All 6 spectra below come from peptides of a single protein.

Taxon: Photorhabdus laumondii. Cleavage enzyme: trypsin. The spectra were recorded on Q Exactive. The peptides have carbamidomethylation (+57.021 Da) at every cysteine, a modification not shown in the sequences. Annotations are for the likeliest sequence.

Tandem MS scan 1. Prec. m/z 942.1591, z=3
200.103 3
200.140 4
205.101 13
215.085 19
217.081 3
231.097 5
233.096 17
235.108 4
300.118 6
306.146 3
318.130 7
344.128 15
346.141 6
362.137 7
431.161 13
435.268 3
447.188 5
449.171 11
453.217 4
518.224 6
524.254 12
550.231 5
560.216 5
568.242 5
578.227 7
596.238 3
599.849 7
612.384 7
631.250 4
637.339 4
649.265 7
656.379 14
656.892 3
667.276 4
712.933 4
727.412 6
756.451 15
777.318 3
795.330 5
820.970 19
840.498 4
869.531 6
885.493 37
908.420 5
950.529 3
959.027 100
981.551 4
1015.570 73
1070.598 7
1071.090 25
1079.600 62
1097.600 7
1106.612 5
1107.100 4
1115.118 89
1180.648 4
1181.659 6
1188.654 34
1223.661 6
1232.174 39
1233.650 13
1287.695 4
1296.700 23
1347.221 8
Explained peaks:
* 959.03 = y17^2
* 1115.12 = y20^2
* 1015.57 = y18^2
* 1079.60 = y19^2
* 1232.17 = y22^2
* 885.49 = y16^2
* 1188.65 = y21^2
* 1071.09 = y19-NH3^2
* 1296.70 = y23^2
* 820.97 = y15^2
* 215.09 = b2-H2O
* 233.10 = b2
* 344.13 = b3-H2O
* 756.45 = y14^2
* 205.10 = a2
* 431.16 = b4-H2O
* 449.17 = b4
* 1347.22 = y24^2
* 318.13 = internal-TES
* 578.23 = b5-H2O
* 649.27 = b6-H2O
* 1070.60 = y19-H2O^2
* 599.85 = y11^2
* 612.38 = y6
* 362.14 = b3
* 300.12 = internal-TES-H2O
* 869.53 = y8
* 1181.66 = y11-NH3
* 1223.66 = y22-NH3^2
* 568.24 = a5
* 231.10 = internal-TE
* 908.42 = b8
* 795.33 = b7
* 1106.61 = y20-NH3^2
* 667.28 = b6
* 1287.70 = y23-H2O^2
* 712.93 = y13^2
* 1107.10 = y20-NH3^2 iso1
* 235.11 = internal-SF
* 981.55 = y9-NH3
* 306.15 = internal-SFA
* 596.24 = b5
* 200.10 = internal-AQ
* 435.27 = y8^2
* 777.32 = b7-H2O
* 217.08 = internal-ES
Possible sequences:
* MTESFAQLFEESLLSIETRPGAIVR (99%)

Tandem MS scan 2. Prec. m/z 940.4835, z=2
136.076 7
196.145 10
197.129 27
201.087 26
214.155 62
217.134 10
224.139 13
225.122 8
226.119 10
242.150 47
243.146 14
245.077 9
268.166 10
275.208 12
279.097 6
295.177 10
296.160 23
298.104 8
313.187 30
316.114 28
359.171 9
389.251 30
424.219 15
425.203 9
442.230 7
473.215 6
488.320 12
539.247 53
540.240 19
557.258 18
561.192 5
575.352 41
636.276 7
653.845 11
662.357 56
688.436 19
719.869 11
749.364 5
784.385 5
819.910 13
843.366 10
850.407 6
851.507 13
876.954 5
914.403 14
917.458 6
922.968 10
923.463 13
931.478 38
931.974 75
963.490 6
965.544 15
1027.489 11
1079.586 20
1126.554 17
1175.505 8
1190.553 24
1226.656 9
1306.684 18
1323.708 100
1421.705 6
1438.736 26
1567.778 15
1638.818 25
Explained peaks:
* 1323.71 = y11
* 931.97 = p-NH3^2
* 214.16 = a2
* 662.36 = y11^2
* 539.25 = b5-H2O
* 242.15 = b2
* 575.35 = y5
* 931.48 = p-H2O^2
* 313.19 = b3
* 389.25 = y3
* 316.11 = internal-AED
* 1438.74 = y12
* 201.09 = internal-AE
* 1638.82 = y14
* 296.16 = b3-NH3
* 1079.59 = y9
* 688.44 = y6
* 557.26 = b5
* 1306.68 = y11-NH3
* 1567.78 = y13
* 965.54 = y8
* 424.22 = b4-H2O
* 243.15 = internal-NK
* 224.14 = b2-H2O
* 851.51 = y7
* 819.91 = y14^2
* 275.21 = y2
* 488.32 = y4
* 653.85 = y11-NH3^2
* 719.87 = y12^2
* 295.18 = b3-H2O
* 1226.66 = y10
* 245.08 = internal-ED
* 425.20 = b4-NH3
* 359.17 = internal-PFN
* 298.10 = internal-AED-H2O
* 1175.51 = b10-NH3
* 225.12 = b2-NH3
* 636.28 = internal-PFNNY
* 442.23 = b4
* 136.08 = imm(Y)
* 1421.71 = y12-NH3
* 473.22 = internal-PFNN
* 749.36 = internal-PFNNYL
* 784.39 = y13^2
Possible sequences:
* QLAEDPFNNYLSVNKK (99%)
Apparently also in the isolation window: YDANNIYLAAM[Oxidation]YGETR, charge 2, m/z 940.93; its peaks: b2 279.10, y7 843.37, y8 914.40, y9 1027.49, y10 1190.55

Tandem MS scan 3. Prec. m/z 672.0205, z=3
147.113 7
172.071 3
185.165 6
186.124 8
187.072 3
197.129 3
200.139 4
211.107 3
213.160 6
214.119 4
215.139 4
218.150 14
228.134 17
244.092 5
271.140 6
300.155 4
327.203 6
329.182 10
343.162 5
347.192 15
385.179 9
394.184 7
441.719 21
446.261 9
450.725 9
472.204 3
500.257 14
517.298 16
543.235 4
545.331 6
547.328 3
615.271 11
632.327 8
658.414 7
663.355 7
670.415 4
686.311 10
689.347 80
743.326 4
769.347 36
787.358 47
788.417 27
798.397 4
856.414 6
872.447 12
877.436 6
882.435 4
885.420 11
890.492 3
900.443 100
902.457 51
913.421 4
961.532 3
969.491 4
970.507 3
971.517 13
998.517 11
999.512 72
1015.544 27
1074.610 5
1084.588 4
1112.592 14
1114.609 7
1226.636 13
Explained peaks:
* 900.44 = b8
* 689.35 = y7
* 999.51 = b9
* 902.46 = y9
* 787.36 = b7
* 769.35 = b7-H2O
* 1015.54 = y10
* 788.42 = y8
* 441.72 = b8-H2O^2
* 228.13 = internal-LN
* 517.30 = y5
* 347.19 = y3
* 1112.59 = b10
* 218.15 = y2
* 971.52 = a9
* 1226.64 = b11
* 872.45 = a8
* 998.52 = y10-NH3
* 615.27 = b5
* 329.18 = y3-H2O
* 686.31 = b6
* 450.73 = b8^2
* 385.18 = b7-H2O^2
* 446.26 = y4
* 632.33 = y6
* 186.12 = internal-NV-CO
* 1114.61 = y11
* 663.36 = b12^2
* 147.11 = y1
* 394.18 = b7^2
* 185.17 = internal-LV-CO
* 213.16 = internal-LV
* 327.20 = internal-VLN
* 271.14 = internal-NVG
* 343.16 = internal-VGDA
* 244.09 = internal-GDA
* 214.12 = internal-NV
* 882.44 = b8-H2O
* 200.14 = y2-H2O
* 215.14 = internal-TL
* 1084.59 = a10
* 300.16 = internal-AVE
* 187.07 = internal-DA
* 197.13 = internal-TL-H2O
Possible sequences:
* DRVEDATLVLNVGDAVEAK (99%)

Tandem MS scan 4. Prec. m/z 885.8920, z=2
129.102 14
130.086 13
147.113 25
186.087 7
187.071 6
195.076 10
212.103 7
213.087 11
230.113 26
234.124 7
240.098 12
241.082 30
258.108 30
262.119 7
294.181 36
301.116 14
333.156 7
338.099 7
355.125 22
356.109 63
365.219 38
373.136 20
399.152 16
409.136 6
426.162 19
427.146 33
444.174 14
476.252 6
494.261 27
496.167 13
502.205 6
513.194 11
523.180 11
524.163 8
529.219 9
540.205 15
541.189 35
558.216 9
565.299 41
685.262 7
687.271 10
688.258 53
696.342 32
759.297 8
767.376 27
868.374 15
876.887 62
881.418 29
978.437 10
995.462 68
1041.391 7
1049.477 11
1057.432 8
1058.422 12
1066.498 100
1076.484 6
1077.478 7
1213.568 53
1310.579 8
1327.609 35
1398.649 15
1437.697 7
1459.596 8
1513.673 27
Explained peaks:
* 1066.50 = y10
* 995.46 = y9
* 356.11 = b3-NH3
* 876.89 = p-H2O^2
* 688.26 = b6-NH3
* 1213.57 = y11
* 565.30 = y5
* 365.22 = y3
* 294.18 = y2
* 1327.61 = y12
* 541.19 = b5-NH3
* 427.15 = b4-NH3
* 696.34 = y6
* 241.08 = b2-NH3
* 258.11 = b2
* 881.42 = y8
* 767.38 = y7
* 494.26 = y4
* 1513.67 = y14
* 230.11 = a2
* 147.11 = y1
* 355.13 = b3-H2O
* 373.14 = b3
* 426.16 = b4-H2O
* 1398.65 = y13
* 540.21 = b5-H2O
* 129.10 = y1-H2O
* 444.17 = b4
* 301.12 = internal-DAN
* 130.09 = y1-NH3
* 1058.42 = b10-NH3
* 240.10 = b2-H2O
* 1049.48 = y10-NH3
* 978.44 = y9-NH3
* 687.27 = b6-H2O
* 558.22 = b5
* 759.30 = b7-NH3
* 1310.58 = y12-NH3
* 1057.43 = b10-H2O
* 1459.60 = b14-H2O
* 234.12 = internal-NF-CO
* 333.16 = internal-ANF
* 186.09 = internal-AN
* 262.12 = internal-NF
* 476.25 = y4-H2O
* 187.07 = internal-DA
Possible sequences:
* QEDANFANNAMAEAFK (99%)

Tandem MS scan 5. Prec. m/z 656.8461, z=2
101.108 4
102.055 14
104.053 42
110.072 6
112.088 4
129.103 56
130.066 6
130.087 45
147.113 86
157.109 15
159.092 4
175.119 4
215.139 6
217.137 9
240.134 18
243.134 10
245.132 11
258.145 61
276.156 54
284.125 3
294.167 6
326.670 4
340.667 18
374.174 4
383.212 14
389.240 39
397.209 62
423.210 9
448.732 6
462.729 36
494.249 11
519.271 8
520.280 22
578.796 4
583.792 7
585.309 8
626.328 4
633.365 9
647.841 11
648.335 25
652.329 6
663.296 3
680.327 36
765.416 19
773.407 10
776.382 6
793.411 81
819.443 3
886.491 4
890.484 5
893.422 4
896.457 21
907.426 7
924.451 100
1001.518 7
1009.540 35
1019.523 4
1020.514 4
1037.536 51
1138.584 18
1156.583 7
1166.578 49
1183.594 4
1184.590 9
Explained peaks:
* 924.45 = b7
* 147.11 = y1
* 793.41 = b6
* 397.21 = b6^2
* 258.15 = y2-H2O
* 129.10 = y1-H2O
* 276.16 = y2
* 1037.54 = b8
* 1166.58 = b9
* 130.09 = y1-NH3
* 104.05 = imm(M)
* 389.24 = y3
* 462.73 = b7^2
* 680.33 = b5
* 1009.54 = a8
* 648.34 = p-NH3^2
* 520.28 = y4
* 896.46 = a7
* 765.42 = a6
* 1138.58 = a9
* 340.67 = b5^2
* 102.06 = imm(E)
* 245.13 = internal-LM
* 494.25 = b4
* 647.84 = p-H2O^2
* 243.13 = internal-LE
* 423.21 = b3
* 217.14 = internal-LM-CO
* 633.37 = y5
* 519.27 = b8^2
* 907.43 = b7-NH3
* 1156.58 = y9
* 583.79 = b9^2
* 1001.52 = y8-H2O
* 294.17 = b2
* 652.33 = a5
* 215.14 = internal-LE-CO
* 110.07 = imm(H)
* 776.38 = b6-NH3
* 890.48 = y7
* 159.09 = imm(W)
* 374.17 = internal-MLE
* 1020.51 = b8-NH3
* 1019.52 = y8
* 101.11 = imm(K)
* 578.80 = y9^2
* 112.09 = imm(R-NH3)
* 663.30 = b5-NH3
* 819.44 = y6
Possible sequences:
* RHEAWLMLEK (99%)

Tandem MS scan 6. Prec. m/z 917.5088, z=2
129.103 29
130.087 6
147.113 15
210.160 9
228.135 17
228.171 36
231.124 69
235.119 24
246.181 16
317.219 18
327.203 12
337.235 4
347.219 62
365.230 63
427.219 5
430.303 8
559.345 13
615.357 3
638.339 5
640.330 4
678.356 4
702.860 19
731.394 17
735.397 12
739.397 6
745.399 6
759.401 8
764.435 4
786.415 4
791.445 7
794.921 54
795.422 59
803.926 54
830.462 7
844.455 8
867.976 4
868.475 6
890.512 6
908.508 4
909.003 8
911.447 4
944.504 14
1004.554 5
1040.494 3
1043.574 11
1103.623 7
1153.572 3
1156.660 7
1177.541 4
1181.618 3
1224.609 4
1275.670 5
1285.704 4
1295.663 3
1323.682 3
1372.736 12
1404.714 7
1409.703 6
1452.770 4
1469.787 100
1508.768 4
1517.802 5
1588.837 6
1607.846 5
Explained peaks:
* 1469.79 = y14
* 365.23 = b3
* 347.22 = b3-H2O
* 795.42 = b15^2 iso1
* 803.93 = y15^2
* 794.92 = b15^2
* 228.17 = b2
* 129.10 = y1-H2O
* 235.12 = internal-HP
* 702.86 = b13^2
* 317.22 = y3
* 731.39 = y7
* 246.18 = y2
* 147.11 = y1
* 944.50 = y9
* 559.35 = y5
* 1372.74 = y13
* 327.20 = internal-IVN
* 735.40 = y14^2
* 1043.57 = y10
* 210.16 = b2-H2O
* 430.30 = y4
* 759.40 = b14^2
* 844.46 = b16^2
* 909.00 = p-NH3^2
* 830.46 = y8
* 1103.62 = b10
* 791.45 = b7
* 1156.66 = y11
* 1404.71 = b13
* 890.51 = b8
* 130.09 = y1-NH3
* 1588.84 = b15
* 868.48 = y16^2 iso1
* 427.22 = internal-PSEI
* 1517.80 = b14
* 1275.67 = b12
* 638.34 = b12^2
* 1004.55 = b9
* 867.98 = y16^2
* 1285.70 = y12
* 337.24 = a3
* 678.36 = b6
* 908.51 = p-H2O^2
* 1452.77 = y14-NH3
* 640.33 = internal-PSEIVN
* 786.42 = b15-NH3^2
Possible sequences:
* VKHPSEIVNVGDEIAVK (99%)

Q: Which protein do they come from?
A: 30S ribosomal protein S1 (rpsA, A0A6L9JGS6).

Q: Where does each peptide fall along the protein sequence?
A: MTESFAQLFEESLLSIETRPGAIVR (1-25), RHEAWLMLEK (91-100), VKHPSEIVNVGDEIAVK (228-244), QLAEDPFNNYLSVNKK (435-450), DRVEDATLVLNVGDAVEAK (486-504), QEDANFANNAMAEAFK (537-552).

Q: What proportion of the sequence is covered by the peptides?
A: Coverage by residue: 103 of 557 (18%).